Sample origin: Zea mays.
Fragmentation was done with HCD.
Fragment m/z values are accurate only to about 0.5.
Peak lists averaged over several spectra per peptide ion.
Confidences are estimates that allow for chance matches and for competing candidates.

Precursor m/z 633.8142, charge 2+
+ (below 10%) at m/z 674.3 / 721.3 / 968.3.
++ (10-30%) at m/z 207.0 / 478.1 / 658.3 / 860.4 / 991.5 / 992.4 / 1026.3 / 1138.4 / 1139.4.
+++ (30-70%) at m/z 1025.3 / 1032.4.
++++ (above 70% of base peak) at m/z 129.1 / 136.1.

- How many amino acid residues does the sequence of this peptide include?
  Residue count: 11.

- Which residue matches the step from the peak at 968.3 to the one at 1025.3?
  The two peaks differ by 57.0; this matches glycine (G), residue mass 57.0.

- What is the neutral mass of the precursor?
  1265.614 Da = 2 × (m/z − 1.00728).

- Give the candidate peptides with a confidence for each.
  {"KIGFDLDSDEK": "99%"}

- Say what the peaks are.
  129.1,y1-H2O+
1025.3,y9+
1138.4,y10+
1026.3,y9+ 13C
991.5,b9+
478.1,y4+
1139.4,y10+ 13C
992.4,b9+ 13C
968.3,y8+
674.3,b6+